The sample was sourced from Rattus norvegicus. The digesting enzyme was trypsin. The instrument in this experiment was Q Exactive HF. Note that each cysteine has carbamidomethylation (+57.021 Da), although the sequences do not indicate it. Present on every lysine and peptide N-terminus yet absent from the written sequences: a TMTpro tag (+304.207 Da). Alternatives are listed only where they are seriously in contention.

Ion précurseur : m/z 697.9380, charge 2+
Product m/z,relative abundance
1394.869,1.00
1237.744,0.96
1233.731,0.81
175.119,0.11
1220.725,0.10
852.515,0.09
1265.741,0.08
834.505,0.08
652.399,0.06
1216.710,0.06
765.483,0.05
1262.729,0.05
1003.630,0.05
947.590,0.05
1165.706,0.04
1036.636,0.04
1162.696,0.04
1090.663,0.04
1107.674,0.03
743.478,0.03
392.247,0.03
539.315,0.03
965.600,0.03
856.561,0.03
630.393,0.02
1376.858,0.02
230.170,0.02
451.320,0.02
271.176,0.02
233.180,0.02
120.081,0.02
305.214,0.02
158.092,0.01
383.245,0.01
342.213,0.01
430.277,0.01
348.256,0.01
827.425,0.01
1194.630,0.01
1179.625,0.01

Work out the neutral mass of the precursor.
Applying (m/z − 1.00728) × 2 yields 1393.861 Da.

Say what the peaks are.
prec	1394.869
y1	175.119
b5	852.515
b5-H2O	834.505
b3	652.399
b4	765.483
y9	1003.630
b6-H2O	947.590
b7	1036.636
b8	1107.674
y7	743.478
b1	392.247
b2	539.315
b6	965.600
y8	856.561
y6	630.393
y2-NH3	271.176
imm F	120.081
whole tag	305.214
y1-NH3	158.092
y3-NH3	342.213
y4	430.277

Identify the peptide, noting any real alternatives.
- SFLLSLAALR 99%

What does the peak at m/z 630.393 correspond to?
m/z 630.393 corresponds to y6, i.e. the last 6 residues (SLAALR), charge 1+.

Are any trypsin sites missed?
No, none.